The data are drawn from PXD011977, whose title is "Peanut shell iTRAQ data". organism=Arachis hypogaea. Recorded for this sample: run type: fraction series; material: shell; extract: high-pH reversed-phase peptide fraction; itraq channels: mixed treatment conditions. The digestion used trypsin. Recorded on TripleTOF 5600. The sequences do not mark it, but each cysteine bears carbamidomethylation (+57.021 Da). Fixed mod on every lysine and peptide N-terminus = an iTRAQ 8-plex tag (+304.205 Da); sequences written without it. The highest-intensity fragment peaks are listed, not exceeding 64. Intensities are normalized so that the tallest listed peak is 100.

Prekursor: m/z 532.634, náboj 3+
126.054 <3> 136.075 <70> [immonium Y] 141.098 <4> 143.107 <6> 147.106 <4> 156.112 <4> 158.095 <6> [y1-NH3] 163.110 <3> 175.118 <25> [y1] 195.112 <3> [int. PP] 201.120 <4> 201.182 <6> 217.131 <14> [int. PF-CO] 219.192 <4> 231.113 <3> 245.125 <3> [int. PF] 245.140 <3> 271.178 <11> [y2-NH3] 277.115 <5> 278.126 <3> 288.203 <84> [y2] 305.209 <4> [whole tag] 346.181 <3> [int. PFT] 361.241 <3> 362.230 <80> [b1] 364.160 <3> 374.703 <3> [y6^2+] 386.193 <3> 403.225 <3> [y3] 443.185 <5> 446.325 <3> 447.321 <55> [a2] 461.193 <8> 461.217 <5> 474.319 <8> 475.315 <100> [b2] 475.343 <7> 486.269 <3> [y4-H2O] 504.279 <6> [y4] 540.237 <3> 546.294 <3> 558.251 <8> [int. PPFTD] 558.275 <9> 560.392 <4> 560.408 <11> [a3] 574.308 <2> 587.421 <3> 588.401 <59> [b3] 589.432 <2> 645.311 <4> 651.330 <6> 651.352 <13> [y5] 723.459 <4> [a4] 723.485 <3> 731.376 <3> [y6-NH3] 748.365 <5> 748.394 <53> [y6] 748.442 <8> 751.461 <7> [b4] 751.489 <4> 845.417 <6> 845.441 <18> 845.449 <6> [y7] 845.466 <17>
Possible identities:
  GLIYPPFTDIR (near certain)
Theoretical neutral mass: 1594.9026 Da
Explained intensity: 77%
Cleavages seen: 10 of 10
Organism: Arachis hypogaea
Measured neutral mass: 1594.880 Da
Stretches of unproven order: none